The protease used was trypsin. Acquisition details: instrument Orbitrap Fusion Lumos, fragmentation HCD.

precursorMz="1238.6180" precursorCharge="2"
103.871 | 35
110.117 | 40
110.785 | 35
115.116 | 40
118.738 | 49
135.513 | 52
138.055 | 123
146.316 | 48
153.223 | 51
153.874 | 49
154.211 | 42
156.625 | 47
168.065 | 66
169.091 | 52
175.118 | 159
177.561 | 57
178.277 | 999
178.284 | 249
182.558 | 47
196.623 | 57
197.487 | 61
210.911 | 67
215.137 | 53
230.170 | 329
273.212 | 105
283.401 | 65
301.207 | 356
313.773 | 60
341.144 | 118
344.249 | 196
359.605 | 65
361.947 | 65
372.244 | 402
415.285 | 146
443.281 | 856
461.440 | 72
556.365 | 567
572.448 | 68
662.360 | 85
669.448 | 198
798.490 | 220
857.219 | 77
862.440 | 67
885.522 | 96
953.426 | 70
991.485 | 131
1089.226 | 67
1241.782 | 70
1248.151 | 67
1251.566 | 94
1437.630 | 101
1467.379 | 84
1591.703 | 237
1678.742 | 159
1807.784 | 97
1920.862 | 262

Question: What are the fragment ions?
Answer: 175.118 is y1 +R, 662.360 is y5, 862.440 is y7 +AE, 991.485 is y8 +E, 1251.566 is y10 +ME, 1437.630 is y12 +GE, 1591.703 is y14 +PG, 1678.742 is y15 +S, 1807.784 is y16 +E, 1920.862 is y17 +I, 301.207 is b1 +[+229.1629]-A, 372.244 is b2 +A, 443.281 is b3 +A, 556.365 is b4 +I, 669.448 is b5 +I, 798.490 is b6 +E, 885.522 is b7 +S, 273.212 is a1, 344.249 is a2, 415.285 is a3, 215.137 is internal LT, 341.144 is internal PGGE, 230.170 is cleaved tag

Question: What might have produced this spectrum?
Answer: [+229.1629]-AAAIIESPGGEMEEAELTSWR (confidence 99%)

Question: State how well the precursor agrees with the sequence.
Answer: Computed m/z 1238.6150, giving +2.4 ppm error.